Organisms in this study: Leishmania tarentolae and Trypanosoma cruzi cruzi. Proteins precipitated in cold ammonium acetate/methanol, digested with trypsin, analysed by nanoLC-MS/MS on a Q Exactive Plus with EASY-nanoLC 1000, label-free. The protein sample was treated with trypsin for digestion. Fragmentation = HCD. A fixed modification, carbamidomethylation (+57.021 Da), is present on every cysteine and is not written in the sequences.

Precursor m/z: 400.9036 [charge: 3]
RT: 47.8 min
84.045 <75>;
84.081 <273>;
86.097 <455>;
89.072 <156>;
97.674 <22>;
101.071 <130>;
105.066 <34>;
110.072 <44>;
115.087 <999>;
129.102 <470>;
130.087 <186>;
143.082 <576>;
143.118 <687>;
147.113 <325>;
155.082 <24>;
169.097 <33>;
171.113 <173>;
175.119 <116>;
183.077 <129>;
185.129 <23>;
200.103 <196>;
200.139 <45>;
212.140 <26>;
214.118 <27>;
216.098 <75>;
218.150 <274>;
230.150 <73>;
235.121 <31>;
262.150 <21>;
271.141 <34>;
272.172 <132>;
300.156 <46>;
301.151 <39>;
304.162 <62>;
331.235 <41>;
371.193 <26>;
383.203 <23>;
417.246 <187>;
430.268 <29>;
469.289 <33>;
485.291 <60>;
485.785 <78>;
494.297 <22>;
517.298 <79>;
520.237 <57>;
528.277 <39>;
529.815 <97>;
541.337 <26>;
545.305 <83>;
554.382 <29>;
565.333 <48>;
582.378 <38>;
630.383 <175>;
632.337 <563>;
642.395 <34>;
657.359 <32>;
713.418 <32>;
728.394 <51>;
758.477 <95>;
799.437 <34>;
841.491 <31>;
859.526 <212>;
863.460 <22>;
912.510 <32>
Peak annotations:
y1: 147.113
y2: 218.150
y3: 331.235
y5: 517.298
y6: 630.383
y7: 758.477
y8: 859.526
y8++: 430.268
y9++: 494.297
y10++: 529.815
y11++: 565.333
b2: 143.082
b3: 214.118
b8: 799.437
y1-H2O: 129.102
y1-NH3: 130.087
y2-H2O: 200.139
y9-H2O++: 485.291
y9-NH3++: 485.785
a2: 115.087
int. AL: 185.129
int. AQ: 200.103
int. TK-H2O: 212.140
int. TK: 230.150
int. AAQ: 271.141
int. LDA: 300.156
int. AQT: 301.151
int. DALA: 371.193
immonium Q-NH3: 84.045
immonium K-NH3: 84.081
immonium L/I: 86.097
immonium Q: 101.071
Best match: AAAQTKLDALAK
Posterior probability: 0.99
Modifications: none
Error: +1.3 ppm
Intensity explained: 63%
Protein match: Mitochondrial RNA binding complex 1 subunit (LtaPh_3327400, A0A640KWS6)
Residues: 253-264
Species: Leishmania tarentolae
Order not fixed by the main ion series: none